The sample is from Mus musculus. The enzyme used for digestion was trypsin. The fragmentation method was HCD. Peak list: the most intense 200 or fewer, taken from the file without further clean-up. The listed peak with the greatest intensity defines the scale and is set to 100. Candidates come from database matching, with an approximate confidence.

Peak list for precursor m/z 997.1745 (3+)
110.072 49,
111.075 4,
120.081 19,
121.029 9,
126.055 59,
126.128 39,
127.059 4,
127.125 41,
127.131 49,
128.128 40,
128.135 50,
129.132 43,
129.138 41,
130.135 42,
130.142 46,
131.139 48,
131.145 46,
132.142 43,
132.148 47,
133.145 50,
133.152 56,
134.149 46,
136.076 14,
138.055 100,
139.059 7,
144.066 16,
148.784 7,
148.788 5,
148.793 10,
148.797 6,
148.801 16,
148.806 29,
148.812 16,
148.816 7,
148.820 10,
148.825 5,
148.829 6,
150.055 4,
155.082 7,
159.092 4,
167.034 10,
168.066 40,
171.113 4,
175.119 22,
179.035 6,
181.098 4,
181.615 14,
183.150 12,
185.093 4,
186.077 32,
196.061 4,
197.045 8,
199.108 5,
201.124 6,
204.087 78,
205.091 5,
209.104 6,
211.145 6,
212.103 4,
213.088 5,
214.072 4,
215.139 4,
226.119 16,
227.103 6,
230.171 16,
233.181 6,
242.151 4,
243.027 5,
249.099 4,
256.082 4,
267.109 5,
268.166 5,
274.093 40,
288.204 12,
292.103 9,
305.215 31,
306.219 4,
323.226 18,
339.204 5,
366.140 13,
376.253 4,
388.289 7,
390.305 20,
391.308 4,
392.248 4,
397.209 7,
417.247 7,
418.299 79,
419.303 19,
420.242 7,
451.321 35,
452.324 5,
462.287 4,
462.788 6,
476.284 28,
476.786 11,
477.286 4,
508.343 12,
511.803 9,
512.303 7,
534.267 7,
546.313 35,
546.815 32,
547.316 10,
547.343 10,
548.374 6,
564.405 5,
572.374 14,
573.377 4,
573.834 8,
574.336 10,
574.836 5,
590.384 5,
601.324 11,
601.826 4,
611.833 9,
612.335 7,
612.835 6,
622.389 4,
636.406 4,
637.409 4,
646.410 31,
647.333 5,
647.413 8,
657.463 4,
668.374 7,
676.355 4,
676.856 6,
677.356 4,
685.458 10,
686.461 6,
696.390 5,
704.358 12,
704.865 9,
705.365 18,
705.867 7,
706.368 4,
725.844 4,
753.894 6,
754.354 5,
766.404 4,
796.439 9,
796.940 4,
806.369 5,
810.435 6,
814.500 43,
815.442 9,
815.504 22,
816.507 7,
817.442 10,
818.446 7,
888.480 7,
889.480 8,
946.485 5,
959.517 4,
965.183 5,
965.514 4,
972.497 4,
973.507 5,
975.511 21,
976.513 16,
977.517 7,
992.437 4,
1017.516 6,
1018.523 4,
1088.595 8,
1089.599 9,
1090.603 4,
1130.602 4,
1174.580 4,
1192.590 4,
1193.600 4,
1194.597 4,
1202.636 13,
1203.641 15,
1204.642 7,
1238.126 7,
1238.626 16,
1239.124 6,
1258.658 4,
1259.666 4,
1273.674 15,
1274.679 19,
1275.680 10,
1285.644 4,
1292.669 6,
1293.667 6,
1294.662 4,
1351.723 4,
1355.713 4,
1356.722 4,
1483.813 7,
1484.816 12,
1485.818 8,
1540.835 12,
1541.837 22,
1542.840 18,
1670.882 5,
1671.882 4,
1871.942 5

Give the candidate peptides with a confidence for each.
(tmtpro)-IPGLEHAS(ph)MEGPIANLSALGTEELR - 99%

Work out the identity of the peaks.
* 110.072 = imm H
* 111.075 = imm H isotope
* 126.128 = reporter
* 127.125 = reporter
* 127.131 = reporter
* 128.128 = reporter
* 128.135 = reporter
* 129.132 = reporter
* 129.138 = reporter
* 130.135 = reporter
* 130.142 = reporter
* 131.139 = reporter
* 131.145 = reporter
* 132.142 = reporter
* 132.148 = reporter
* 133.145 = reporter
* 133.152 = reporter
* 134.149 = reporter
* 175.119 = y1
* 242.151 = ALG internal
* 268.166 = PGL internal
* 288.204 = y2
* 305.215 = tag ion
* 306.219 = tag ion isotope
* 339.204 = GPIA internal
* 390.305 = a1
* 391.308 = a1 isotope
* 397.209 = PGLE internal
* 417.247 = y3
* 418.299 = b1
* 419.303 = b1 isotope
* 476.284 = b6^2+
* 476.786 = b6^2+ isotope
* 477.286 = b6^2+ 2nd isotope
* 511.803 = b7^2+
* 512.303 = b7^2+ isotope
* 534.267 = PGLEH internal
* 546.313 = b8-H3PO4^2+
* 546.815 = b8-H3PO4^2+ isotope
* 547.316 = b8-H3PO4^2+ 2nd isotope
* 572.374 = b3
* 573.377 = b3 isotope
* 611.833 = b9-H3PO4^2+
* 612.335 = b9-H3PO4^2+ isotope
* 612.835 = b9-H3PO4^2+ 2nd isotope
* 647.333 = y5
* 657.463 = a4
* 676.355 = b10-H3PO4^2+
* 676.856 = b10-H3PO4^2+ isotope
* 677.356 = b10-H3PO4^2+ 2nd isotope
* 685.458 = b4
* 686.461 = b4 isotope
* 704.358 = y6
* 814.500 = b5
* 815.504 = b5 isotope
* 816.507 = b5 2nd isotope
* 817.442 = y7
* 818.446 = y7 isotope
* 888.480 = y8
* 889.480 = y8 isotope
* 975.511 = y9
* 976.513 = y9 isotope
* 977.517 = y9 2nd isotope
* 1088.595 = y10
* 1089.599 = y10 isotope
* 1090.603 = y10 2nd isotope
* 1202.636 = y11
* 1203.641 = y11 isotope
* 1204.642 = y11 2nd isotope
* 1273.674 = y12
* 1274.679 = y12 isotope
* 1275.680 = y12 2nd isotope
* 1483.813 = y14
* 1484.816 = y14 isotope
* 1485.818 = y14 2nd isotope
* 1540.835 = y15
* 1541.837 = y15 isotope
* 1542.840 = y15 2nd isotope